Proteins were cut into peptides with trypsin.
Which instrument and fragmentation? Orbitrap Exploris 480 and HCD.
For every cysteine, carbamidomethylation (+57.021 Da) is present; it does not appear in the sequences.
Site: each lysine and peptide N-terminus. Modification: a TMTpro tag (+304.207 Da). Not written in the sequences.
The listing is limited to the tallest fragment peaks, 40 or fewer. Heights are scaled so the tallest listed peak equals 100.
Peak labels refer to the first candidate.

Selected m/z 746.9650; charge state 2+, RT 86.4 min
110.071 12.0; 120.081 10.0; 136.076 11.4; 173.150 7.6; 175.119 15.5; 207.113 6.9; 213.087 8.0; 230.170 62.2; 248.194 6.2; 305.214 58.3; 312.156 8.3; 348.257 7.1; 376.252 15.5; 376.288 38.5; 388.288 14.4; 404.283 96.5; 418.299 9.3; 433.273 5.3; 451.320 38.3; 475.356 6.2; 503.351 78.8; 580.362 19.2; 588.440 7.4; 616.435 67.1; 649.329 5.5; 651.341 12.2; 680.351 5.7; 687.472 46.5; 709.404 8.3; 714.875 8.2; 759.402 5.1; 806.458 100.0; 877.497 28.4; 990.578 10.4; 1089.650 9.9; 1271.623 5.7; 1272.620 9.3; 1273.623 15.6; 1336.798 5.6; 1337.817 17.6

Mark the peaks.
  451.320 y1 +K
  580.362 y2 +E
  709.404 y3 +E
  806.458 y4 +P
  877.497 y5 +A
  990.578 y6 +L
  1089.650 y7 +V
  404.283 b1 +V
  503.351 b2 +V
  616.435 b3 +L
  687.472 b4 +A
  376.288 a1
  475.356 a2
  588.440 a3
  305.214 intact tag

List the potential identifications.
- VVLAPEEK (very high, 99%)

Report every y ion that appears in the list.
y1, y2, y3, y4, y5, y6 and y7.

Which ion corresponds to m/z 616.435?
m/z 616.435, ion b3, the first 3 residues (VVL), charge 1+.

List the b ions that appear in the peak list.
b1, b2, b3 and b4.